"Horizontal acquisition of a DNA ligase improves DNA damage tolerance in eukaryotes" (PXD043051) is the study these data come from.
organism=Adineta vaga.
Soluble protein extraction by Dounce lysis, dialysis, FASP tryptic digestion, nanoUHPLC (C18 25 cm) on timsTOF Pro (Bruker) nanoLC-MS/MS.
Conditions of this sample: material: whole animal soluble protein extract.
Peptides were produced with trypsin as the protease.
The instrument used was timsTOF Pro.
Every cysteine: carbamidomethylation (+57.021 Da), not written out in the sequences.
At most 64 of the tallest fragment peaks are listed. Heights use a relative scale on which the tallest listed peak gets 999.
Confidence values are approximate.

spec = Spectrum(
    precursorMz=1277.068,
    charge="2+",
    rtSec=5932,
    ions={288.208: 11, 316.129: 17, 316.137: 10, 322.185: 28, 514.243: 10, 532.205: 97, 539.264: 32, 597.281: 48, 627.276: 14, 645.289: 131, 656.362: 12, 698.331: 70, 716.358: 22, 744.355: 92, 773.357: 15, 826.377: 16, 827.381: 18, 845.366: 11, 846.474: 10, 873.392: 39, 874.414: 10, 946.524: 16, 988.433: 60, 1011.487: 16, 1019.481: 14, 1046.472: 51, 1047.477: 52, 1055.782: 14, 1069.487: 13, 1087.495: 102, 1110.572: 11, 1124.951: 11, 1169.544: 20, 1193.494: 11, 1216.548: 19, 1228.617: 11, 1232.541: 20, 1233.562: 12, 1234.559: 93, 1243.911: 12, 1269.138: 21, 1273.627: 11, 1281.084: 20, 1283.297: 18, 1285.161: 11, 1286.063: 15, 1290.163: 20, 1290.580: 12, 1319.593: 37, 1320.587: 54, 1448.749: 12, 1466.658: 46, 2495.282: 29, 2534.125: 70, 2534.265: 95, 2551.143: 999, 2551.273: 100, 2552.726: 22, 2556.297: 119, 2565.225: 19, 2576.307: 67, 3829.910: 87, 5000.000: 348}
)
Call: TDWEIVEDVFSWGYQTGM[Oxidation]AFR
P(correct): 99%
Mods: oxidation on M18 | Formula: C117H161N27O36S | Calculated monoisotopic mass: 2552.1318 Da | Intensity explained: 32% | Bond coverage: 13 of 20 | Neutral mass: 2552.121 Da | Order taken from the database: T1-E4, G13-Y14, G17-A19, F20-R21
Identified fragments:
* 322.185 = y2
* 532.205 = b4
* 597.281 = y5
* 627.276 = b5-H2O
* 645.289 = b5
* 698.331 = y6
* 716.358 = a6
* 744.355 = b6
* 826.377 = y7
* 873.392 = b7
* 988.433 = b8
* 1011.487 = y17++
* 1046.472 = y9
* 1047.477 = y9 isotope
* 1069.487 = b9-H2O
* 1087.495 = b9
* 1216.548 = b10-H2O
* 1232.541 = y10
* 1234.559 = b10
* 1319.593 = y11
* 1320.587 = y11 isotope
* 1466.658 = y12